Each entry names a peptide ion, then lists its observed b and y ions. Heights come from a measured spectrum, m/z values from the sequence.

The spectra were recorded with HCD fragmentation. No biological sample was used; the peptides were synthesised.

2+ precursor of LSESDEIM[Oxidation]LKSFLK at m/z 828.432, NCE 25
147.113,45% [y_1]
201.123,25% [b_2]
260.197,32% [y_2]
330.166,11% [b_3]
407.265,13% [y_3]
494.297,54% [y_4]
532.225,18% [b_5]
620.336,14% [y_10^2]
622.392,33% [y_5]
625.303,11% [b_11^2]
661.268,16% [b_6]
663.852,95% [y_11^2]
728.374,84% [y_12^2]
735.476,30% [y_6]
755.379,16% [b_13^2]
771.890,100% [y_13^2]
774.352,20% [b_7]
882.512,43% [y_7]
921.387,18% [b_8]
995.596,39% [y_8]
1034.471,14% [b_9]
1124.638,48% [y_9]
1162.566,14% [b_10]
1239.665,29% [y_10]
1249.598,17% [b_11]
1326.697,47% [y_11]
1396.667,15% [b_12]
1455.740,13% [y_12]
1509.750,38% [b_13]

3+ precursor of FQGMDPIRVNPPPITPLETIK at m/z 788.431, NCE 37
147.113,100% [y_1]
260.197,61% [y_2]
276.134,35% [b_2]
333.156,18% [b_3]
361.245,58% [y_3]
490.287,35% [y_4]
554.834,7% [y_10^2]
628.316,26% [b_11^2]
676.276,19% [b_6]
676.843,17% [b_12^2]
700.424,85% [y_6]
725.369,8% [b_13^2]
801.472,42% [y_7]
844.509,63% [y_15^2]
914.556,6% [y_8]
1011.608,19% [y_9]
1108.661,32% [y_10]
1158.572,19% [b_10]
1255.625,24% [b_11]

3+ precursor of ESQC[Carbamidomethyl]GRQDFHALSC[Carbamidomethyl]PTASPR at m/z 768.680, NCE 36
175.119,14% [y_1]
272.172,13% [y_2]
359.204,11% [y_3]
531.289,11% [y_5]
623.257,58% [b_10^2]
628.341,84% [y_6]
658.775,32% [b_11^2]
715.318,7% [b_12^2]
718.294,8% [b_6]
788.372,42% [y_7]
875.404,97% [y_8]
961.379,100% [b_8]
980.449,10% [y_17^2]
988.488,87% [y_9]
1059.525,75% [y_10]
1108.448,71% [b_9]

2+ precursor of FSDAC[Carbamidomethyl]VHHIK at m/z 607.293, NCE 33
147.113,100% [y_1]
235.108,13% [b_2]
260.197,25% [y_2]
397.256,27% [y_3]
432.729,24% [y_7^2]
490.243,33% [y_8^2]
533.759,57% [y_9^2]
534.240,19% [b_9^2]
633.383,17% [y_5]
793.414,25% [y_6]
864.451,25% [y_7]
979.478,45% [y_8]
1066.510,45% [y_9]
1067.473,33% [b_9]